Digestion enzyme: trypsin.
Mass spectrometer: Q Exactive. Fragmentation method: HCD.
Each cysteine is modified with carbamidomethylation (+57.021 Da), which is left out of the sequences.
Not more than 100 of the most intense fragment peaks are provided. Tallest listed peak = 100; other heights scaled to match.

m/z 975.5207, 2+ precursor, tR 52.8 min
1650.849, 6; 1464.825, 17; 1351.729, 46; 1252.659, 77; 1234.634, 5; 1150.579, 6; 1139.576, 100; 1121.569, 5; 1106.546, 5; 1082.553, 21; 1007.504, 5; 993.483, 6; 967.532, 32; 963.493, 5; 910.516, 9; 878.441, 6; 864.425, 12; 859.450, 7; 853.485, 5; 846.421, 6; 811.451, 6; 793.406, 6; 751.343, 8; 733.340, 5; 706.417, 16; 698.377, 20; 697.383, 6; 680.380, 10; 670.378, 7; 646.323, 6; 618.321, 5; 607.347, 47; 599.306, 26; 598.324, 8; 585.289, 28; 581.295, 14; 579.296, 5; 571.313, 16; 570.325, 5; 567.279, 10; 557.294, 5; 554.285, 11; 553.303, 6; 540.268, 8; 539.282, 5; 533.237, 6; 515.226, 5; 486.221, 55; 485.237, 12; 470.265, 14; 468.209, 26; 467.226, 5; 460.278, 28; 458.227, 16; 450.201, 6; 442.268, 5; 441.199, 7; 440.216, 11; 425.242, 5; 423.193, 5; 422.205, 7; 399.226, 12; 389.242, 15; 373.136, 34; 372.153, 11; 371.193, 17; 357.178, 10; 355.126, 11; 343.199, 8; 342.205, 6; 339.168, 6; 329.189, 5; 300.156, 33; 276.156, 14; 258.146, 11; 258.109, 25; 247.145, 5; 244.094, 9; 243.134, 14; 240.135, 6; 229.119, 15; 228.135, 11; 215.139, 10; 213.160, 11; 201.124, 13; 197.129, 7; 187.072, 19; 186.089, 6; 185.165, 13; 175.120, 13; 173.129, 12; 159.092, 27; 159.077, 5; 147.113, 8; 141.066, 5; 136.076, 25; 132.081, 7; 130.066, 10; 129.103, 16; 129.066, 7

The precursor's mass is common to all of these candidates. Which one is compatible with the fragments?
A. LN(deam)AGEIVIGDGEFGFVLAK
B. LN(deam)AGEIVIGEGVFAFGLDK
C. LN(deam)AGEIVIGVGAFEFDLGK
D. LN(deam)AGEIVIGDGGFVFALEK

D, LN(deam)AGEIVIGDGGFVFALEK.

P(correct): 0.98
Matched peaks: 147.11 is y1, 276.16 is y2, 389.24 is y3, 460.28 is y4, 607.35 is y5, 706.42 is y6, 853.49 is y7, 967.53 is y9, 1082.55 is y10, 1139.58 is y11, 1252.66 is y12, 1351.73 is y13, 1464.83 is y14, 229.12 is b2, 300.16 is b3, 357.18 is b4, 486.22 is b5, 599.31 is b6, 698.38 is b7, 811.45 is b8, 129.10 is y1-H2O, 258.15 is y2-H2O, 442.27 is y4-H2O, 1121.57 is y11-H2O, 618.32 is y12-NH3++, 339.17 is b4-H2O, 468.21 is b5-H2O, 581.30 is b6-H2O, 201.12 is a2, 458.23 is a5, 571.31 is a6, 670.38 is a7, 129.07 is internal-AG, 159.08 is internal-N(deam)A-CO, 185.17 is internal-IV-CO, 187.07 is internal-N(deam)A, 213.16 is internal-IV, 215.14 is internal-EI-CO, 243.13 is internal-EI, 244.09 is internal-N(deam)AG, 247.15 is internal-FV, 258.11 is internal-AGE, 342.21 is internal-EIV, 371.19 is internal-AGEI, 373.14 is internal-N(deam)AGE, 399.23 is internal-GEIV